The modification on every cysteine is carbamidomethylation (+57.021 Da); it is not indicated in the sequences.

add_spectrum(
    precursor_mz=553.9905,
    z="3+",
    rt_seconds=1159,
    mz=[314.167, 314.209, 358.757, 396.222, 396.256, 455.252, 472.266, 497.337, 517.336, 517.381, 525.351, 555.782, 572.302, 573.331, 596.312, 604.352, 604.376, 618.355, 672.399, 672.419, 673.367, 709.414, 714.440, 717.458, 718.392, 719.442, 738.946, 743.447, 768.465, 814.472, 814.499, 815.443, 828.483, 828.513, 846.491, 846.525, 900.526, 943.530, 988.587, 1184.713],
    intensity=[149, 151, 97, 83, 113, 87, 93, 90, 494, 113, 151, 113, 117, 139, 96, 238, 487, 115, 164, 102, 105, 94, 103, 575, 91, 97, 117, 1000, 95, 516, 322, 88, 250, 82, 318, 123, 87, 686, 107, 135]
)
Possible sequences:
1. FSLKPVAAELSSLLGK | 0.90
Mods: none
Precursor error: -6.6 ppm
Share of listed intensity explained: 61%
Cleavages seen: 7 of 15
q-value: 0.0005
Precursor neutral mass: 1658.950 Da
Residues whose order the peaks leave open: F1-P5, S12-K16
Matched peaks: 517.336 (y5+) | 604.376 (y6+) | 717.458 (y7+) | 846.491 (y8+) | 988.587 (y10+) | 573.331 (b5+) | 672.399 (b6+) | 743.447 (b7+) | 814.472 (b8+) | 943.530 (b9+) | 472.266 (b9++) | 828.483 (y8-H2O+) | 314.209 (int. SLL)

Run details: Digestion protease: trypsin. For these measurements the instrument was autoflex and fragmentation was done by CID.